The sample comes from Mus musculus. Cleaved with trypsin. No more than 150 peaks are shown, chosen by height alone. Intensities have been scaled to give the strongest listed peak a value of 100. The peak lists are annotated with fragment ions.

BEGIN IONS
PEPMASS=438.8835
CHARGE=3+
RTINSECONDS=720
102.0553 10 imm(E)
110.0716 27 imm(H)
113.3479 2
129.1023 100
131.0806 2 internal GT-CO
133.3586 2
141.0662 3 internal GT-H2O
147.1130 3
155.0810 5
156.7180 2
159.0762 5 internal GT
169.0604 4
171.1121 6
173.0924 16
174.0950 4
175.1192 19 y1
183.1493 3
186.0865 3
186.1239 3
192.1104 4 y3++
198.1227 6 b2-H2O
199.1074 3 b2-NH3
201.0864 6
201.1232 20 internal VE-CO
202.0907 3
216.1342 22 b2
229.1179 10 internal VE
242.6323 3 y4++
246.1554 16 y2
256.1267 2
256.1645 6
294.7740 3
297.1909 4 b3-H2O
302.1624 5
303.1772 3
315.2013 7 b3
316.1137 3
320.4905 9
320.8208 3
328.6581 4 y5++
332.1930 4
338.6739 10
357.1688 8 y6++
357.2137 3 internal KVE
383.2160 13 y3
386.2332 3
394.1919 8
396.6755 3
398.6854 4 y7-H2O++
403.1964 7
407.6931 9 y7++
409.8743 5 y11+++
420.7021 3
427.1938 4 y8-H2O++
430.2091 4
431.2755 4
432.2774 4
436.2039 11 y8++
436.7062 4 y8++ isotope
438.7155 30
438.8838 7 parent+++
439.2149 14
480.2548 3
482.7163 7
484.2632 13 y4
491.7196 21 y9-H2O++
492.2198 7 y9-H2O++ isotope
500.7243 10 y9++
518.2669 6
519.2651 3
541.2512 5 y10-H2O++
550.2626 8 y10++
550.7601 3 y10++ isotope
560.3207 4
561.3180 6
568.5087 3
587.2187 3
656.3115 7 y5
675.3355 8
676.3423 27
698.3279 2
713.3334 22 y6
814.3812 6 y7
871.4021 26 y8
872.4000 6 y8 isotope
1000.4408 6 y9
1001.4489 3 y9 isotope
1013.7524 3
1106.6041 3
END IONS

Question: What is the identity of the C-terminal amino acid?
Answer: That is arginine (R).

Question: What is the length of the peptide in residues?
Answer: 12 residues in total.

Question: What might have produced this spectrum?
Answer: SKVEGTGD[+57.0215]THAR, probability 0.90